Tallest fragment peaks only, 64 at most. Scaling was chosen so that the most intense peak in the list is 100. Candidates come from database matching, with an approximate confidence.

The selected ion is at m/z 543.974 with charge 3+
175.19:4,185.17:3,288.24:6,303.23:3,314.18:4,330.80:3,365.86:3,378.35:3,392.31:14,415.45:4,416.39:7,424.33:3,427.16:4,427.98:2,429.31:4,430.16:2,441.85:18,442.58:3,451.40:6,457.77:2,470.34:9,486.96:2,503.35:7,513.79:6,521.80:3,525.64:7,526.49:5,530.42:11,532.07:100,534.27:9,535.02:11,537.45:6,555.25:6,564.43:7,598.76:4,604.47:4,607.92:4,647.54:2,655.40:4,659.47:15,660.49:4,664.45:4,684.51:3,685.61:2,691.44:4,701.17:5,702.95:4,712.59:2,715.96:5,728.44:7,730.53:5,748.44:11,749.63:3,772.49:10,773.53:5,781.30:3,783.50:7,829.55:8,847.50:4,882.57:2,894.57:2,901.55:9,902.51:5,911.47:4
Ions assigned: 175.19: y1 | 303.23: y2 | 416.39: y3 | 503.35: y4 | 604.47: y5 | 691.44: y6 | 748.44: y7 | 847.50: y8 | 424.33: y8++ | 185.17: b2 | 684.51: b6 | 783.50: b7 | 392.31: b7++ | 882.57: b8 | 441.85: b8++ | 470.34: b9++ | 829.55: y8-H2O | 749.63: y7 isotope
Hits:
  ALRPM[Oxidation]VVVGSTSLQR 99%
Mods: oxidation on M5; Theoretical neutral mass: 1628.9032 Da; Bond coverage: 10 of 14; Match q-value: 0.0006; Observed mass: 1628.900 Da; Residues the ladder does not order: A1-L2, R3-V6

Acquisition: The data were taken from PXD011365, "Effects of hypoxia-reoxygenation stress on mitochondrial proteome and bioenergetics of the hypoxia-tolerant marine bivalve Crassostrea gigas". Source organism: Magallana gigas. Experimental condition: material: gill mitochondria. The proteins were cleaved with trypsin. Fragment ions were generated by CID. Fragment masses are of low resolution, good to about 0.5 m/z.